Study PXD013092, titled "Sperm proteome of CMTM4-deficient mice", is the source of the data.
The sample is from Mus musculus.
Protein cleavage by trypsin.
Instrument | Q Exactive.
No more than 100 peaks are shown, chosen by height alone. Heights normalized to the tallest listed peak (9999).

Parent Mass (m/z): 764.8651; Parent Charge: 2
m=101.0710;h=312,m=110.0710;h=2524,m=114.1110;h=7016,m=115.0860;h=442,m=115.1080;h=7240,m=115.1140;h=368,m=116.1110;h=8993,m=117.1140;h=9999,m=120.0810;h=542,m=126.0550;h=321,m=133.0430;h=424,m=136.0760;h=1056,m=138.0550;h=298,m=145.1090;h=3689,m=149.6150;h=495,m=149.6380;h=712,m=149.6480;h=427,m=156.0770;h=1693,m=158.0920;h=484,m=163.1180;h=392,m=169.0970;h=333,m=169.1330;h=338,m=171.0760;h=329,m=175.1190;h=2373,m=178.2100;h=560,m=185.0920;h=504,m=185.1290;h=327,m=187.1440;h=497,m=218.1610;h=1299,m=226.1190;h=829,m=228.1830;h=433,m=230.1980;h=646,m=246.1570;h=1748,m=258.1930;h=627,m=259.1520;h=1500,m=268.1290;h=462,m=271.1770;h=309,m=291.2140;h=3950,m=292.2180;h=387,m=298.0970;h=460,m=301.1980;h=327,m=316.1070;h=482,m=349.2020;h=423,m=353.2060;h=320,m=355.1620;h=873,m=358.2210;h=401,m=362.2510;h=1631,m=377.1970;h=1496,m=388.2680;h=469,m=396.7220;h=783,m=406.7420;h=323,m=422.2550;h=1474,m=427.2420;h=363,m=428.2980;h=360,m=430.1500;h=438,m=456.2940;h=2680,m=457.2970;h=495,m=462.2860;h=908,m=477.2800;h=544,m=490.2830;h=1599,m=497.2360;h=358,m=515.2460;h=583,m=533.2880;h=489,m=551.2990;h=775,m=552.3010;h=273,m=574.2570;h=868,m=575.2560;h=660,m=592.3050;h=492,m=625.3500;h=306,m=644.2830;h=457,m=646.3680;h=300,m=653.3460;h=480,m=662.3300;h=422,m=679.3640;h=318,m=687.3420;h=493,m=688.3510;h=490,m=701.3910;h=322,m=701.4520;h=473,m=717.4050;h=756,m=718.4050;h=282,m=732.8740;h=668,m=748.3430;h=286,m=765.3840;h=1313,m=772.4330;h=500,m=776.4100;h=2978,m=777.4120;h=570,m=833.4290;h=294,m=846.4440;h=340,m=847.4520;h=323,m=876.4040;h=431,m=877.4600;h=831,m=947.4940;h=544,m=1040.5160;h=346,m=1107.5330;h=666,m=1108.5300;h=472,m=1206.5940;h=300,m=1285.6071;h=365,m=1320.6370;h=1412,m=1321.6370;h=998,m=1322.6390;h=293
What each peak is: 175.12 y_1 | 653.35 y_5 | 259.15 b_1 | 358.22 b_2 | 748.34 b_5 | 876.40 b_7 | 158.09 y_1-NH3 | 271.18 y_2-NH3 | 646.37 y_6-CH4SO | 717.41 y_7-CH4SO | 846.44 y_8-CH4SO | 947.49 y_9-CH4SO | 1107.53 y_10-CH4SO | 1206.59 y_11-CH4SO | 732.87 parent-CH4SO++ | 120.08 imm(F) | 133.04 imm(C(cam)) | 145.11 whole tag | 114.11 reporter | 115.11 reporter | 115.11 reporter | 116.11 reporter | 117.11 reporter | 718.41 y_7-CH4SO 13C | 847.45 y_8-CH4SO 13C | 1108.53 y_10-CH4SO 13C
Rank 1: [iTRAQ4plex]-NVC[Carbamidomethyl]TEAGM[Oxidation]FAIR (prob. 90%)
Modifications: an iTRAQ 4-plex tag on the N-terminus, carbamidomethylation on C3 and oxidation on M8
Molecular formula: C61[13C]3H105N18[15N]O20S2
Calculated mass: 1527.7296 Da
Mass error: -9.1 ppm
Matched intensity: 47%
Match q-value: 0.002
Taxon: Mus musculus
Neutral mass: 1527.716 Da